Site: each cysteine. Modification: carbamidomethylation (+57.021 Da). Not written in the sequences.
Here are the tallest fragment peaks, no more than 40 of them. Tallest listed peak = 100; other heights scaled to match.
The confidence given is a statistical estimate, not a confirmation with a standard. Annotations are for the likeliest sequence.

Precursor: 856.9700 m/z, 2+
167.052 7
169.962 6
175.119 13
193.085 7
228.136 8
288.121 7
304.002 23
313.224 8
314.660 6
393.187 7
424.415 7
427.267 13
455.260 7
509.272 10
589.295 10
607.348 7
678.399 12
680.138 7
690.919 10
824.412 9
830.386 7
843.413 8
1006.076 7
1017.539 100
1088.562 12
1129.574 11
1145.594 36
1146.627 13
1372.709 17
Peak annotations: y1 +R = 175.12, y9 = 1017.54, y9(2+) = 509.27, y10 +A = 1088.56, y11 +G = 1145.59, y14 +GGL = 1372.71, b3 +LGG = 228.14, b6 +IGG = 455.26, b8-H2O = 607.35, b9-H2O = 678.40, a6 = 427.27
Match: LGGIGGLGAPPLYGTVDR
Assignment confidence: 0.90
Molecular formula: C77H125N21O23 | Calculated mass: 1711.9257 Da | Matched intensity: 59% | Organism: Danio rerio | Precursor neutral mass: 1711.925 Da | Residues the ladder does not order: L1-G3, P10-D17

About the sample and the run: Source species: Danio rerio. Proteolytic enzyme: trypsin. Instrument: Q Exactive HF (fragmentation by HCD).